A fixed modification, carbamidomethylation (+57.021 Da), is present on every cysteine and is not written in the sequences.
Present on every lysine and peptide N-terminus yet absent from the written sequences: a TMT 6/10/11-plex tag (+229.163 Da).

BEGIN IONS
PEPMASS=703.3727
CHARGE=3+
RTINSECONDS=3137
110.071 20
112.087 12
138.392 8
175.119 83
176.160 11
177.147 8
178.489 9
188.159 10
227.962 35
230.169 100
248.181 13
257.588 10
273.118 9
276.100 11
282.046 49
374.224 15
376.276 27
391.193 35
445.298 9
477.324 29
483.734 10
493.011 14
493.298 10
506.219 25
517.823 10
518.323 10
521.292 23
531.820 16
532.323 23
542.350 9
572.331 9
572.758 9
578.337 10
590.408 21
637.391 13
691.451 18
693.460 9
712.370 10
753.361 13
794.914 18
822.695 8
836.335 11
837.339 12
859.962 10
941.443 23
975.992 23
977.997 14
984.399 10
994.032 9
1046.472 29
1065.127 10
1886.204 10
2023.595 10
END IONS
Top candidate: SGFPSKPITNDDTDR
How sure: confident, 99%
Competing matches: none close
PTMs: only the fixed ones
Calculated monoisotopic mass: 2107.0951 Da
Matched intensity: 40%
Bonds covered: 7 of 14
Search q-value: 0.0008
Source protein: Coatomer subunit beta (betaCOP, P45437)
Measured neutral mass: 2107.096 Da
Matched peaks:
175.119  y1
391.193  y3
506.219  y4
836.335  y7
1046.472  y9
374.224  b2
521.292  b3
531.820  b6++
273.118  y2-NH3
493.298  a3
542.350  int. PSK
112.087  imm(R-NH3)
230.169  cleaved tag
837.339  y7 isotope

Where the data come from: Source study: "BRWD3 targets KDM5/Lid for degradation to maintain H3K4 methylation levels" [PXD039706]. The sample was sourced from Drosophila melanogaster. Experimental condition: material: embryos; time: 18-24 h after egg laying; extract: anti-HA immunoprecipitation; mixed conditions: BRWD3-HA IP and Oregon-R control IP, 3 replicates each. Proteins were proteolysed with trypsin. Peptides were fragmented with HCD and the spectra were recorded on Orbitrap Fusion.